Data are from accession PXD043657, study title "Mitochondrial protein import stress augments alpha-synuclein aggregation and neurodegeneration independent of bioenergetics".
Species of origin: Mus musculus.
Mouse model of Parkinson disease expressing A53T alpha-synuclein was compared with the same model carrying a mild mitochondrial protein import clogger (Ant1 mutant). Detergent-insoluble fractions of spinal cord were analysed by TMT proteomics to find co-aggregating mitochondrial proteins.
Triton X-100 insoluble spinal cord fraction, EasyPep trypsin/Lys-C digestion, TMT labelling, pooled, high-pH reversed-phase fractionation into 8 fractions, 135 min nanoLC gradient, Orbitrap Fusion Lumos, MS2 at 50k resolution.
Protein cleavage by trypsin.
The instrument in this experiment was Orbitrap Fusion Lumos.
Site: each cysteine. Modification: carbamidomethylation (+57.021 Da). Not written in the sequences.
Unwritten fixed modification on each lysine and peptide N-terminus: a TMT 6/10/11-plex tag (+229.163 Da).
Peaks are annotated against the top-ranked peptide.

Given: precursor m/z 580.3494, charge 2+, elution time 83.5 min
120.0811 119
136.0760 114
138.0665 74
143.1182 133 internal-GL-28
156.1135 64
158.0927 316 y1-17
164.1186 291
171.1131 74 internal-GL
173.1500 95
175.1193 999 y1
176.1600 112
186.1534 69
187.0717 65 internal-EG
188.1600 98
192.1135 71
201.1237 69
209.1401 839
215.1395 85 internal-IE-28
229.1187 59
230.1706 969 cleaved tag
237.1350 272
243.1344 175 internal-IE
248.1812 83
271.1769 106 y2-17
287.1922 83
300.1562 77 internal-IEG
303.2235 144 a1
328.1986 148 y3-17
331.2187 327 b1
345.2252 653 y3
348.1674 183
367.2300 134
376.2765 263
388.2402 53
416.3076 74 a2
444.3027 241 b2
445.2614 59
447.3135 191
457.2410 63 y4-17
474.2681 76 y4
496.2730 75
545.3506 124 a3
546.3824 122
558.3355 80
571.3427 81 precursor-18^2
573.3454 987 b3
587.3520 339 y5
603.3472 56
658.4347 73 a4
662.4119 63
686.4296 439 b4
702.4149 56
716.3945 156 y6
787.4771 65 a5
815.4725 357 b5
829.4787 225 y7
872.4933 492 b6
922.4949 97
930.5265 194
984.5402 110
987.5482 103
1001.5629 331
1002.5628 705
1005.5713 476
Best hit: TIEIEGLR
Estimated confidence: confident
Runners-up: none close
Precursor error: +2.7 ppm | Bonds covered: 7 of 7 | Protein match: Alpha-internexin (Ina, P46660) | Species: Mus musculus | Precursor neutral mass: 1158.684 Da